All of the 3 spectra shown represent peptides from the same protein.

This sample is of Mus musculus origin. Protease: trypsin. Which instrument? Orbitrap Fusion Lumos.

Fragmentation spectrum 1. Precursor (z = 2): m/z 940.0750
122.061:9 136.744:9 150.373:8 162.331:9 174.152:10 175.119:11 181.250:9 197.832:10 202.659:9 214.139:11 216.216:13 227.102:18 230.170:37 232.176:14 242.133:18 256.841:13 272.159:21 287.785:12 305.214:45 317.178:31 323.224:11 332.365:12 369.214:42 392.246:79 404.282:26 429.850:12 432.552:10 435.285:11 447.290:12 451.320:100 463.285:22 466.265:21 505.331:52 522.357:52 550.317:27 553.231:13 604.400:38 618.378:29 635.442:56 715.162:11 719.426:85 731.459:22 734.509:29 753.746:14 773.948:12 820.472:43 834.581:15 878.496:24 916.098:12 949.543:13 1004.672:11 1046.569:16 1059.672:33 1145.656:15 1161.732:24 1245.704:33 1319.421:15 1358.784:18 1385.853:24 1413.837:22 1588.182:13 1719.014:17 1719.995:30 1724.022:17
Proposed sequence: [+304.2071]-SIVDTPEVVLAK[+304.2071]
ID confidence: 0.99
Peak assignments: intact tag 305.214 | b1 392.246 | y1 451.320 | b2 505.331 | y2 522.357 | b3 604.400 | y3 635.442 | b4 719.426 | y4 734.509 | b5 820.472 | b7 1046.569 | y7 1059.672

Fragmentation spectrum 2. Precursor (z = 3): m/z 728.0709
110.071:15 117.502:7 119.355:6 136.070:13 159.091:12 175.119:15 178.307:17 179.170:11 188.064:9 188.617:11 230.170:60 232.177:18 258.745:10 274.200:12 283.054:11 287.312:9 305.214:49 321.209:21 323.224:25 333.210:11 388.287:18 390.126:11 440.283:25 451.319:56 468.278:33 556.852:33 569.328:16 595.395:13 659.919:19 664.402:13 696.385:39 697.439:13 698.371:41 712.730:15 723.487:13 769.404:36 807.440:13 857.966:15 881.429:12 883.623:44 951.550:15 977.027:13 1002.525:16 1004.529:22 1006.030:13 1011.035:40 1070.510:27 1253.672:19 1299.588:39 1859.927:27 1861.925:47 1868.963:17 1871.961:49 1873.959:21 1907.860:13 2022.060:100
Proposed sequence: [+304.2071]-YTEAWDNDK[+304.2071]K[+304.2071]
ID confidence: 0.99
Peak assignments: W immonium 159.091 | intact tag 305.214 | a1 440.283 | y1 451.319 | b1 468.278 | y4++ 556.852 | b2 569.328 | b3 698.371 | b4 769.404 | y8++ 807.440 | y9++ 857.966 | y2 883.623 | b6 1070.510 | b8 1299.588

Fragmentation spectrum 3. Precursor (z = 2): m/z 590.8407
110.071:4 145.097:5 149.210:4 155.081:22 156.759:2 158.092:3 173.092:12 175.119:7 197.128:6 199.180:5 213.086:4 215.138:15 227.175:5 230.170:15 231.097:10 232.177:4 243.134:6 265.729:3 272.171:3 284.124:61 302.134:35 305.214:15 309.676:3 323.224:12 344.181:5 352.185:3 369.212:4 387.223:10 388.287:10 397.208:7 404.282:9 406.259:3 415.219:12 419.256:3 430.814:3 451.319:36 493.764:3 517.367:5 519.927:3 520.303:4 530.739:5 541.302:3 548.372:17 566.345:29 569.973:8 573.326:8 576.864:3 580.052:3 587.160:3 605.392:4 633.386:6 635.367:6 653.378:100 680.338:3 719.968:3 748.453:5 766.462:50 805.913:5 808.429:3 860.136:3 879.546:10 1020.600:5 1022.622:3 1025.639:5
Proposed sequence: ATEILSDK[+304.2071]
ID confidence: 0.99
Peak assignments: a2 145.097 | b2-H2O 155.081 | b2 173.092 | IL-CO internal 199.180 | TE-H2O internal 213.086 | EI-CO internal 215.138 | IL internal 227.175 | TE internal 231.097 | EI internal 243.134 | b3-H2O 284.124 | b3 302.134 | intact tag 305.214 | TEI internal 344.181 | a4 387.223 | b4-H2O 397.208 | b4 415.219 | y1 451.319 | y2 566.345 | y3-H2O 635.367 | y3 653.378 | y4-H2O 748.453 | y4 766.462 | y5 879.546

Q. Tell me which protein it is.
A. Nebulin (Neb, A0A571BF58).